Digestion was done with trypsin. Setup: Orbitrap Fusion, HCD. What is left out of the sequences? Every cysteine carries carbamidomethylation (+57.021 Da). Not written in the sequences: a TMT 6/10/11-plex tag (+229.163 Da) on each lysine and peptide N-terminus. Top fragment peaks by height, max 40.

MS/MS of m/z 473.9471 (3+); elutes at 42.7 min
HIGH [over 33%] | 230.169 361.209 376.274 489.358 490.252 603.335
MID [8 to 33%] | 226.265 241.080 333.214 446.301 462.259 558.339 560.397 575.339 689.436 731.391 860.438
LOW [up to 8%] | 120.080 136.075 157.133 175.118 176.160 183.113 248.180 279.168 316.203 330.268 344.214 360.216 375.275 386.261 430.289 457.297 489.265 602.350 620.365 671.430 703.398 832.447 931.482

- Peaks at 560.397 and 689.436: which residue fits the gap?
  The distance between the peaks is 129.039, which fits the residue mass of glutamate (E), 129.043.

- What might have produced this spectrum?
  MEIQEAIK, 99%

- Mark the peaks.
  230.169 [whole tag], 333.214 [a1], 361.209 [b1], 376.274 [y1], 462.259 [a2], 489.358 [y2], 490.252 [b2], 560.397 [y3], 575.339 [a3], 603.335 [b3], 671.430 [y4-H2O], 689.436 [y4], 703.398 [a4], 731.391 [b4], 860.438 [b5]

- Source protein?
  SWI/SNF-related matrix-associated actin-dependent regulator of chromatin subfamily D member 2 (SMARCD2, Q92925), residues 178 to 185.